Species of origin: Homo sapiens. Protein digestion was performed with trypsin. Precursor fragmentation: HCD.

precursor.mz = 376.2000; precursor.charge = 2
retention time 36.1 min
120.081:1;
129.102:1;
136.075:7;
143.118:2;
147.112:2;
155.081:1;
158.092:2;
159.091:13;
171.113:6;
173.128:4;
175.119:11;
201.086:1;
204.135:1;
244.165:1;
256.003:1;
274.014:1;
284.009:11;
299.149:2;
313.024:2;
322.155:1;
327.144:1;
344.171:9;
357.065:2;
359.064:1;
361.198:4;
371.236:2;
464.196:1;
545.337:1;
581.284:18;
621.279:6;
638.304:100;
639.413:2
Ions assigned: 175.119: y1 | 361.198: y2 | 581.284: y4 | 638.304: y5 | 171.113: b2 | 158.092: y1-NH3 | 344.171: y2-NH3 | 621.279: y5-NH3 | 143.118: a2 | 464.196: int(GGYW) | 136.075: imm. Y | 159.091: imm. W
Proposed sequence: IGGYWR
How sure: tentative
Next best: LGGYWR, tentative
These differ only by I and L, which have the same mass.